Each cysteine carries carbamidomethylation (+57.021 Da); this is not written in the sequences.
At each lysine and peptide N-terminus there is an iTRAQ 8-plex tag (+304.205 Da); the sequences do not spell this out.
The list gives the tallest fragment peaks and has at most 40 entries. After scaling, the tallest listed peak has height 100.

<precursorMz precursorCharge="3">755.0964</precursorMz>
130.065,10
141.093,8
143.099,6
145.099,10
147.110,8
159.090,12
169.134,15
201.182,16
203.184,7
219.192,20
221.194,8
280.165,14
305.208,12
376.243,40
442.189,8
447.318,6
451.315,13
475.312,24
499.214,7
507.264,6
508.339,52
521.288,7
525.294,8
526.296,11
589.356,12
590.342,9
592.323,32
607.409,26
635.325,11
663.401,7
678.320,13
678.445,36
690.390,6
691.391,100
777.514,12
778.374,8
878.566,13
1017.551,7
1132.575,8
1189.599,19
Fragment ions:
ion	m/z
y1	451.32
y2	508.34
y3	607.41
y4	678.45
y5	777.51
y6	878.57
b2	521.29
b3	592.32
b4	691.39
b7	1017.55
b8	1132.58
b9	1189.60
a4	663.40
internal PTQDG	499.21
ID: SEAVPTQDGPVTVAVGK (very high)
Formula: C85[13C]14H167N25[15N]2O32; Calculated monoisotopic mass: 2262.2681 Da; Matched intensity: 53%; Bond coverage: 12 of 16; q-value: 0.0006; Protein match: Protein disulfide-isomerase (C7M84_004883, A0A423TJ95); Species: Penaeus vannamei; Order taken from the database: S1-E2, P5-Q7, P10-V11

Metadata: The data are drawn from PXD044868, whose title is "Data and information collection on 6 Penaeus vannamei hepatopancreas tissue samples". The specimen is from Penaeus vannamei. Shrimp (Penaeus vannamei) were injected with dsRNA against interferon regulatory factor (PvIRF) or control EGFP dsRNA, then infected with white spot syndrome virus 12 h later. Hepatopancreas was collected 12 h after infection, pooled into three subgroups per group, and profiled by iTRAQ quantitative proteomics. The sample: material: hepatopancreas; treatment: white spot syndrome virus infection; time: 12 h post infection. Cleavage enzyme: trypsin. Source instrument: Q Exactive HF.